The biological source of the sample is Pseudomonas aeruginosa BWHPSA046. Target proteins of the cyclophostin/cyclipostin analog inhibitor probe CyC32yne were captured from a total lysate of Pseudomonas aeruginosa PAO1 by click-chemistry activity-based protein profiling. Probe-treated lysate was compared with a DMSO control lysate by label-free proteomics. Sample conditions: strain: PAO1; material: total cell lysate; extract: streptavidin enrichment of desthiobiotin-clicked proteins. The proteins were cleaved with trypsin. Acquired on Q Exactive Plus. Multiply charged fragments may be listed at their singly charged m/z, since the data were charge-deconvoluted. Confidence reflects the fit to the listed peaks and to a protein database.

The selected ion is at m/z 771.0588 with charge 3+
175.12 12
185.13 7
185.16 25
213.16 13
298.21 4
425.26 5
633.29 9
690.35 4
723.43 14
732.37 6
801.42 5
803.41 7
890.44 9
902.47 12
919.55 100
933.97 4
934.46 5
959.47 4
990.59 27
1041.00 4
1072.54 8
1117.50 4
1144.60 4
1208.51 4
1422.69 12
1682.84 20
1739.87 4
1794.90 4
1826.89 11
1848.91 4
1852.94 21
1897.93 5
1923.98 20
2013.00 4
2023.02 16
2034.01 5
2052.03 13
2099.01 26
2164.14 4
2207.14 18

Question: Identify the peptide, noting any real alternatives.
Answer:
* IVSNASC[Carbamidomethyl]TTNC[Carbamidomethyl]LAPVAQVLHR, very high, 99%

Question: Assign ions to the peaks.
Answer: y1 175.12 | y3 425.26 | y6 723.43 | y8 919.55 | y9 990.59 | y15 1739.87 | y16 1826.89 | y17 1897.93 | y19 2099.01 | b2 213.16 | b11 1208.51 | y19-18^2 1041.00 | a2 185.16 | LA internal 185.13

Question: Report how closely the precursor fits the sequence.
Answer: That is an error of -1.2 ppm, since the calculated m/z is 771.0597.

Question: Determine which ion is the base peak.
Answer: The ion observed at m/z 919.55 is y8. It represents the last 8 residues (PVAQVLHR), charge 1+.

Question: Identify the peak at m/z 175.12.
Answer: Ion y1 is the peak at m/z 175.12: the last residue (R), charge 1+.